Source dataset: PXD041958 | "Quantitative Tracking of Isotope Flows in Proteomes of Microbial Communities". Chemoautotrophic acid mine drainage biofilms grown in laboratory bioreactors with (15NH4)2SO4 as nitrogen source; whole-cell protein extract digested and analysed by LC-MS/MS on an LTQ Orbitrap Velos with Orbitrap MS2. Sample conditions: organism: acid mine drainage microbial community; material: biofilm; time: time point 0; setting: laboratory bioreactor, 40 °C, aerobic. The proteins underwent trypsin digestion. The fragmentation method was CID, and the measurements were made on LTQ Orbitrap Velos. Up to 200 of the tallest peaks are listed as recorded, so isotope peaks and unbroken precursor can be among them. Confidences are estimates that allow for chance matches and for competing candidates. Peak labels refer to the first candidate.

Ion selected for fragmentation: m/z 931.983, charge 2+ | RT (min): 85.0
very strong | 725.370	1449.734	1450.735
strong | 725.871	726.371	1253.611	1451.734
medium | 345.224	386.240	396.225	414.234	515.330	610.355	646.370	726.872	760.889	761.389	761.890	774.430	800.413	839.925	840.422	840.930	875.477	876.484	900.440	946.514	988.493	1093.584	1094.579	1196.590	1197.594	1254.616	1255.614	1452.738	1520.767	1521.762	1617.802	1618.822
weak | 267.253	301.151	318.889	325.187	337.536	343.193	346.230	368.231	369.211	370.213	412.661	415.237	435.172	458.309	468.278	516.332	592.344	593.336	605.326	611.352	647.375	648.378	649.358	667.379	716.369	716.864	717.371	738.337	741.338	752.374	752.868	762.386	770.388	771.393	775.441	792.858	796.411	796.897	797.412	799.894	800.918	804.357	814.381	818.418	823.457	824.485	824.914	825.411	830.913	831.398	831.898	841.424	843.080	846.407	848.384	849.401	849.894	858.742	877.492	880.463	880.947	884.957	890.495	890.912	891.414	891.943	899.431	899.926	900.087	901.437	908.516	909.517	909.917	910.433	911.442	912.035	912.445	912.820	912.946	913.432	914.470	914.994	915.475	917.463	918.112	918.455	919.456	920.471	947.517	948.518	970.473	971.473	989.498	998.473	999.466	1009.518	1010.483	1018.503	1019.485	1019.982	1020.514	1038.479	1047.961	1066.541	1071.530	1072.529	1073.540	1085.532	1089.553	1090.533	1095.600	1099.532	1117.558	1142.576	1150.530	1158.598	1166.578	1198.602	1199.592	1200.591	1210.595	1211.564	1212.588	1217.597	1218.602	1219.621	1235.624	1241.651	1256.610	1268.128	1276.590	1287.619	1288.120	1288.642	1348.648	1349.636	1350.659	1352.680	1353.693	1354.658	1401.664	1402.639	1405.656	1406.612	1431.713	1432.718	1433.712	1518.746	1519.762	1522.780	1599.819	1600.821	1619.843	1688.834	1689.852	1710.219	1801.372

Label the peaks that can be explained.
internal ATQ at 301.151 | b4-H2O at 325.187 | y3 at 345.224 | y3 isotope at 346.230 | a5 at 386.240 | b5-H2O at 396.225 | b5 at 414.234 | b5 isotope at 415.237 | y4 at 458.309 | y5 at 515.330 | y5 isotope at 516.332 | b7-H2O at 592.344 | b7 at 610.355 | y6 at 646.370 | y6 isotope at 647.375 | y6 2nd isotope at 648.378 | b8 at 667.379 | y14-H2O++ at 716.369 | y14++ at 725.370 | y14++ isotope at 725.871 | y14++ 2nd isotope at 726.371 | y14++ 3rd isotope at 726.872 | b9-H2O at 752.374 | y15++ at 760.889 | y15++ isotope at 761.389 | y15++ 2nd isotope at 761.890 | y15++ 3rd isotope at 762.386 | b9 at 770.388 | b9 isotope at 771.393 | y7 at 774.430 | y16++ at 796.411 | y17-H2O++ at 830.913 | y17++ at 839.925 | y17++ isotope at 840.422 | y17++ 2nd isotope at 840.930 | y8 at 875.477 | y8 isotope at 876.484 | y8 2nd isotope at 877.492 | b10 at 917.463 | y9 at 946.514 | y9 isotope at 947.517 | y9 2nd isotope at 948.518 | b11-H2O at 970.473 | b11-H2O isotope at 971.473 | b11 at 988.493 | b11 isotope at 989.498 | b12-H2O at 1071.530 | b12-H2O isotope at 1072.529 | b12-H2O 2nd isotope at 1073.540 | y10 at 1093.584 | y10 isotope at 1094.579 | y11 at 1196.590 | y11 isotope at 1197.594 | y11 2nd isotope at 1198.602 | b13-H2O at 1199.592 | b13-H2O isotope at 1200.591 | b13 at 1217.597 | b13 isotope at 1218.602 | y12 at 1253.611 | y12 isotope at 1254.616 | y12 2nd isotope at 1255.614 | y12 3rd isotope at 1256.610 | b14 at 1348.648 | y13 at 1352.680 | y13 isotope at 1353.693 | b15 at 1405.656 | y14-H2O at 1431.713 | y14-H2O isotope at 1432.718 | y14-H2O 2nd isotope at 1433.712 | y14 at 1449.734 | y14 isotope at 1450.735 | y14 2nd isotope at 1451.734 | y14 3rd isotope at 1452.738 | b16 at 1518.746 | b16 isotope at 1519.762 | y15 at 1520.767 | y15 isotope at 1521.762 | b17 at 1617.802

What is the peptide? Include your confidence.
IASAAPVGCFATQMGLVAR (prob. 99%)

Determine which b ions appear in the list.
b5, b7, b8, b9, b10, b11, b13, b14, b15, b16 and b17.

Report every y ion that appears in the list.
y3, y4, y5, y6, y7, y8, y9, y10, y11, y12, y13, y14, y15, y16 and y17.